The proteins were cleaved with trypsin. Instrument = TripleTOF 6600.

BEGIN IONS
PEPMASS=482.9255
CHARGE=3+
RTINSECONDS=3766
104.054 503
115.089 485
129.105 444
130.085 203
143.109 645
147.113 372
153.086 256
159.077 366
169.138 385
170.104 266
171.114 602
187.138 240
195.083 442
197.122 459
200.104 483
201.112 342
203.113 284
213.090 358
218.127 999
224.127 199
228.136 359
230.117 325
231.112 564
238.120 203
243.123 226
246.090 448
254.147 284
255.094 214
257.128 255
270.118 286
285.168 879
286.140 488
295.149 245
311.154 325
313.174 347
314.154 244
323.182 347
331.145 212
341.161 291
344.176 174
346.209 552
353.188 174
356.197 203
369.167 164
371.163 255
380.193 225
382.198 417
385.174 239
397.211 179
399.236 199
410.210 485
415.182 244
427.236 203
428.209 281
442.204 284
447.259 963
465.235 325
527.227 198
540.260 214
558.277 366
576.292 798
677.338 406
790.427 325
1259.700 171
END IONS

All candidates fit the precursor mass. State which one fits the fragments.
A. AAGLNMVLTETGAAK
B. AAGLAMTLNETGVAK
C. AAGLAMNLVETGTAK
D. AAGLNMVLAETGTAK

A
Tally of matched b and y ions: 9 for A, 2 for B, 3 for C and 6 for D.

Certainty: 0.99
Fragment assignments: 104.054 immonium M | 115.089 a2+ | 130.085 y1-NH3+ | 147.113 y1+ | 200.104 b3+ | 346.209 y4+ | 356.197 internal AGLN | 399.236 a5+ | 410.210 b5-NH3+ | 427.236 b5+ | 447.259 y5+ | 540.260 b6-H2O+ | 558.277 b6+ | 576.292 y6+ | 677.338 y7+ | 790.427 y8+